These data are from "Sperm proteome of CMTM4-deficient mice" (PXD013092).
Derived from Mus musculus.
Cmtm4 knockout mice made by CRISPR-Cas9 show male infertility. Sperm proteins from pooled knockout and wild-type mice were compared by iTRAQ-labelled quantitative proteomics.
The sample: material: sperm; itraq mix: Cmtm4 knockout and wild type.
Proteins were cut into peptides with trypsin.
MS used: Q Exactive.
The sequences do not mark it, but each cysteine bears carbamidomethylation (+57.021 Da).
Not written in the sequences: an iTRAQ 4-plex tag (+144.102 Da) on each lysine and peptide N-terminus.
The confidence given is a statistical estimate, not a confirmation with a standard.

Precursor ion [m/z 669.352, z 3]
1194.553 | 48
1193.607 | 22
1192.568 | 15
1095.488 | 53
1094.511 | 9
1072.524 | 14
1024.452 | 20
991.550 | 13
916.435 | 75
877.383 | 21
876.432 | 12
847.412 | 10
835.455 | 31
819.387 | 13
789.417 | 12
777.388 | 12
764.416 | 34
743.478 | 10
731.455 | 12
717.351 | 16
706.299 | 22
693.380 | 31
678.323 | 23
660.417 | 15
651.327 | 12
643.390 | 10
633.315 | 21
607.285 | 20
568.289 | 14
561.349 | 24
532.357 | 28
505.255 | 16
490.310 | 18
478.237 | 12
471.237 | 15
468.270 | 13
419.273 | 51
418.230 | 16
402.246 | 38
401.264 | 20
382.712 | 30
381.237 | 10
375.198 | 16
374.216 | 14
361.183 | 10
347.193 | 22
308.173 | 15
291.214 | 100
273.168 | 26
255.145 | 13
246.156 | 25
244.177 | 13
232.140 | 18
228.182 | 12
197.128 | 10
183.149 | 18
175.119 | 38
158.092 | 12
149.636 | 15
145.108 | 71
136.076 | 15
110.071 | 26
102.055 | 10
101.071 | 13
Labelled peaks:
  175.119 y1
  246.156 y2
  375.198 y3
  706.299 y6
  819.387 y7
  916.435 y8
  1072.524 y10
  381.237 b2
  468.270 b3
  693.380 b6
  347.193 b6++
  764.416 b7
  382.712 b7++
  835.455 b8
  418.230 b8++
  991.550 b10
  158.092 y1-NH3
  102.055 Imm-E
  110.071 Imm-H
  145.108 tag ion
Best match: HVSPAGAAVGVPLSEDEAR
Confidence in the match: firm
Modified residues: only the fixed ones
Calculated monoisotopic mass: 2005.0351 Da
Bonds covered: 13 of 18
Taxon: Mus musculus
Observed mass: 2005.034 Da